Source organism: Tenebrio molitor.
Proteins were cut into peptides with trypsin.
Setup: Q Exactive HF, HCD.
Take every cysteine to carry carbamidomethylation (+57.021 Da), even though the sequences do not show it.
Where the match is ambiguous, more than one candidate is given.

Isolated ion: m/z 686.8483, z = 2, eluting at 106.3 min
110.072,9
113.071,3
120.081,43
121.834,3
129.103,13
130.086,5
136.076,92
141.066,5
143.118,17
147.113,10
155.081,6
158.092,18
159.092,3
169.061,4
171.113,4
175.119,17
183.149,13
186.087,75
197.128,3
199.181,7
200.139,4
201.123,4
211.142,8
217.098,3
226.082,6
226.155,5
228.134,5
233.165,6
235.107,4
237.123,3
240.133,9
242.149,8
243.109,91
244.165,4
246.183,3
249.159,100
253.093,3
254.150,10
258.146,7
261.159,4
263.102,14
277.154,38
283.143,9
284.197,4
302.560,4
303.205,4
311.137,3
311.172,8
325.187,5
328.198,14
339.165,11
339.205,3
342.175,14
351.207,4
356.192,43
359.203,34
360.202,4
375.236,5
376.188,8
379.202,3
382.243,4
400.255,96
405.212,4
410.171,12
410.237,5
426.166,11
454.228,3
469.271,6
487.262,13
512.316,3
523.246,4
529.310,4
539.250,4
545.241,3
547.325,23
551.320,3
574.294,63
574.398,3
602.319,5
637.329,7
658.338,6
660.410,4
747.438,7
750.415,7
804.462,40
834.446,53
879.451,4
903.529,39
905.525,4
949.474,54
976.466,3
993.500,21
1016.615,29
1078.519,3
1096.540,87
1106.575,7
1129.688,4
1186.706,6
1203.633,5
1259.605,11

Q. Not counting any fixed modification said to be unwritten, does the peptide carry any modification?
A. No reportable modification.

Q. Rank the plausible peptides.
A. LYFDFLSQPSR
Est. probability: 0.99
Could also be: none

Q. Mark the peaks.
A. y1 (175.119) | y3 (359.203) | y4 (487.262) | y5 (574.294) | y7 (834.446) | y8 (949.474) | y9 (1096.540) | y10 (1259.605) | b2 (277.154) | b4 (539.250) | y1-NH3 (158.092) | y3-NH3 (342.175) | a2 (249.159) | int. LS (201.123) | int. FL-CO (233.165) | int. FD-CO (235.107) | int. FL (261.159) | int. FD (263.102) | int. YF-CO (283.143) | int. YF (311.137) | int. DFL (376.188) | int. FDF (410.171) | int. YFD (426.166) | Imm-F (120.081) | Imm-Y (136.076)
Likely interfering peptide: NAGLIVGSIFPGVK, charge 2, m/z 686.40; its peaks: y1 (147.113) | b2 (186.087) | b3 (243.109) | y2 (246.183) | y3 (303.205) | b4 (356.192) | y4 (400.255) | y5 (547.325) | y6 (660.410) | y7 (747.438) | y8 (804.462) | y9 (903.529) | y10 (1016.615)